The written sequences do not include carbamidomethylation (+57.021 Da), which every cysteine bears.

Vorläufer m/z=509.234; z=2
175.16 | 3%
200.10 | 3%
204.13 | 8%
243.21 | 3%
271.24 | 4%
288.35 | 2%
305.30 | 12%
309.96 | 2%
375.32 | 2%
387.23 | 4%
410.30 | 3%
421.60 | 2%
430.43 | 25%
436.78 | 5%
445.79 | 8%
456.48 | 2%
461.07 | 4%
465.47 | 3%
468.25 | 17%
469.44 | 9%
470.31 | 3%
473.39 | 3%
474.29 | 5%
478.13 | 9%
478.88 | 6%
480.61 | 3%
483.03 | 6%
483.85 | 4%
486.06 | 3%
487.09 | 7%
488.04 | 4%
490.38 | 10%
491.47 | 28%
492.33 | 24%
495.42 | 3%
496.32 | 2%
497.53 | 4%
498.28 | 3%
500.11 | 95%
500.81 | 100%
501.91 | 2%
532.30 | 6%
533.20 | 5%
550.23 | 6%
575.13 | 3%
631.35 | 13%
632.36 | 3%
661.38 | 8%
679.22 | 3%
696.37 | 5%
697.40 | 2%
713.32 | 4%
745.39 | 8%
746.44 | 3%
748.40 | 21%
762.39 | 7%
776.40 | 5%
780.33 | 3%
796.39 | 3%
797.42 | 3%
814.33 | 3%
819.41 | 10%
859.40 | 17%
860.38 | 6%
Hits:
- GTNNYYTGK 99%
Modified residues: none
Theoretical neutral mass: 1016.4563 Da
Share of listed intensity explained: 39%
Backbone bonds with an ion: 6 of 8
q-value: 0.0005
Order not fixed by the main ion series: G1-T2, G8-K9
Annotated peaks:
m/z 204.13: y2
m/z 305.30: y3
m/z 468.25: y4
m/z 631.35: y5
m/z 745.39: y6
m/z 859.40: y7
m/z 430.43: y7^2+
m/z 387.23: b4
m/z 550.23: b5
m/z 713.32: b6
m/z 814.33: b7
m/z 532.30: b5-H2O
m/z 796.39: b7-H2O
m/z 500.11: precursor-H2O^2+
m/z 632.36: y5 iso1
m/z 746.44: y6 iso1
m/z 860.38: y7 iso1

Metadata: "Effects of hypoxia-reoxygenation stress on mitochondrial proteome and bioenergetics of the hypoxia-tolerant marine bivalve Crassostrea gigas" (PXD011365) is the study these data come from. Source species: Magallana gigas. Protease: trypsin. The fragment scans are low resolution (about ±0.5 m/z).